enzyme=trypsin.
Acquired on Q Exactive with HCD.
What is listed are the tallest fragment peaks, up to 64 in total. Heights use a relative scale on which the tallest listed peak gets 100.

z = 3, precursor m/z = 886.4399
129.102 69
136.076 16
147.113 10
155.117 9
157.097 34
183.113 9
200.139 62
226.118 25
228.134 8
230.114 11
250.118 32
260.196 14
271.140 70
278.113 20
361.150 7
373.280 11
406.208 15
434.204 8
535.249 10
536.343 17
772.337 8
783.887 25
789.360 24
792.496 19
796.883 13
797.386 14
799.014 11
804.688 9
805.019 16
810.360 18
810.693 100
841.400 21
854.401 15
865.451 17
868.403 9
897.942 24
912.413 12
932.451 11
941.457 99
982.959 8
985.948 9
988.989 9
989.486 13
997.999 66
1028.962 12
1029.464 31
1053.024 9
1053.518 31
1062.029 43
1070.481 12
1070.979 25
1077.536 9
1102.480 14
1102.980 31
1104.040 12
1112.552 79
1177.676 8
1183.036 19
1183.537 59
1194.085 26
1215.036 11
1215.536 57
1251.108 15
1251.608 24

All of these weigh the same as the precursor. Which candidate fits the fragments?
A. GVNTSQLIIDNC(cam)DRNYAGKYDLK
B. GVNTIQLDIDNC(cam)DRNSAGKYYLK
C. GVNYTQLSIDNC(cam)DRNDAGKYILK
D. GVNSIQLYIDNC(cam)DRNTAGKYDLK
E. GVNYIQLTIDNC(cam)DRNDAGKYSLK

GVNYTQLSIDNC(cam)DRNDAGKYILK (C).

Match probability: 0.99
Identified fragments: 129.10 -> a2, 136.08 -> imm. Y, 147.11 -> y1, 157.10 -> b2, 230.11 -> internal TQ, 250.12 -> internal NY-CO, 260.20 -> y2, 271.14 -> b3, 278.11 -> internal NY, 373.28 -> y3, 406.21 -> a4, 434.20 -> b4, 535.25 -> b5, 536.34 -> y4, 783.89 -> y13++, 792.50 -> y7, 810.36 -> b14-NH3++, 841.40 -> y14++, 897.94 -> y15++, 932.45 -> y16-H2O++, 941.46 -> y16++, 988.99 -> y17-H2O++, 989.49 -> y17-NH3++, 998.00 -> y17++, 1053.02 -> y18-H2O++, 1053.52 -> y18-NH3++, 1062.03 -> y18++, 1104.04 -> y19-NH3++, 1112.55 -> y19++, 1177.68 -> y10, 1194.09 -> y20++, 1251.11 -> y21++, 1251.61 -> y21++ iso1